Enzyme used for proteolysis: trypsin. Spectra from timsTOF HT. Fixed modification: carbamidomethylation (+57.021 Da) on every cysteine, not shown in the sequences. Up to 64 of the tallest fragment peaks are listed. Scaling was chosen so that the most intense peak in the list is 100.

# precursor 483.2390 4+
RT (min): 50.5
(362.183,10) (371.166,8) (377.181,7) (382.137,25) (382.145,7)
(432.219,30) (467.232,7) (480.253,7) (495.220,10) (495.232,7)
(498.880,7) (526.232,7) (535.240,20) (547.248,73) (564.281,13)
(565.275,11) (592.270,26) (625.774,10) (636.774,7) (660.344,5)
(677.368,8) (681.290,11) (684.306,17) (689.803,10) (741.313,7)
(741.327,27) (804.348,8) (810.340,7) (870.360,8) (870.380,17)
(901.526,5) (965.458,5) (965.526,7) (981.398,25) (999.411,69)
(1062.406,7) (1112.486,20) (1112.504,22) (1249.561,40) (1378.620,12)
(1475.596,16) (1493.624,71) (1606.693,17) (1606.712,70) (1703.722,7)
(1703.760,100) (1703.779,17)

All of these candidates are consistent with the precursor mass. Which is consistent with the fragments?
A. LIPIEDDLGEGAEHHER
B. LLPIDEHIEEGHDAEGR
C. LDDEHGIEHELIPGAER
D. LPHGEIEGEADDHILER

Final answer: B, LLPIDEHIEEGHDAEGR.

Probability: 99%
Ion assignments: y7++ 371.166, int(DEH) 382.137, y4 432.219, int(IDEH) 495.220, y5 547.248, int(PIDEH) 592.270, y12-NH3++ 681.290, y6 684.306, y12++ 689.803, y7 741.327, y8 870.380, y9-H2O 981.398, y9 999.411, y10 1112.504, y11 1249.561, y13 1493.624, y14 1606.712, y15 1703.760